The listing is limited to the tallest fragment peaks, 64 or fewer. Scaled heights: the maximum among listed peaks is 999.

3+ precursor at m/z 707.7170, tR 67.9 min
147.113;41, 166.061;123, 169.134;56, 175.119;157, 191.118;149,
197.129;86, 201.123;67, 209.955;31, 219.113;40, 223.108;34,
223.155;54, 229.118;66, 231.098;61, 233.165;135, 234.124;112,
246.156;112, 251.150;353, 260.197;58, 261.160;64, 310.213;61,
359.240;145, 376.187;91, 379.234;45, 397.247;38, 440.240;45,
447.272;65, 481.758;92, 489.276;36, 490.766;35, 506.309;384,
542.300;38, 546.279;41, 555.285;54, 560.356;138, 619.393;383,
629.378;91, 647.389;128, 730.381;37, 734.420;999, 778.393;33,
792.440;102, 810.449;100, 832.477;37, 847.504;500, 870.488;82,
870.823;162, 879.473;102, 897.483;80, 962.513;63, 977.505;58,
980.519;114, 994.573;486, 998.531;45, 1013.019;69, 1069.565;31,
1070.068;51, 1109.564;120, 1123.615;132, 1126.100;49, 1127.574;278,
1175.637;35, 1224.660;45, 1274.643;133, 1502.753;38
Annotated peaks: y1 175.119, y2 246.156, y3 359.240, y4 506.309, y5 619.393, y6 734.420, y7 847.504, y8 994.573, y9 1123.615, y10 1224.660, b2 251.150, b4 447.272, b5 560.356, b6 647.389, b7 810.449, b8 897.483, b9 998.531, b10 1127.574, b11 1274.643, b13 1502.753, b6-H2O 629.378, b7-H2O 792.440, b8-H2O 879.473, b8-H2O++ 440.240, b9-H2O 980.519, b9-H2O++ 490.766, b10-H2O 1109.564, b10-H2O++ 555.285, a2 223.155, int. PV-CO 169.134, int. PV 197.129, int. IS 201.123, int. ID 229.118, int. TE 231.098, int. FI-CO 233.165, int. FI 261.160, int. PVI 310.213, int. FID 376.187, int. PVIS 397.247
What it could be:
#1 IHPVISYSTEFIDIFLAR - 0.99
Calculated mass: 2120.1306 Da
Precursor mass error: -0.7 ppm
Intensity explained: 80%
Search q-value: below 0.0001

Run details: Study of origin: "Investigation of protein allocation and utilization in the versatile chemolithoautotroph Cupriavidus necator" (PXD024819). Source species: Cupriavidus necator H16. Sample details: strain: H16 (DSM 428); genome: GCA_000009285.2; material: whole cells; setting: chemostat steady state; medium: minimal medium, ammonium limitation (fructose carbon source); dilution rate: 0.25 per hour. Digestion: trypsin. Peptides were fragmented with HCD and the spectra were recorded on Q Exactive HF.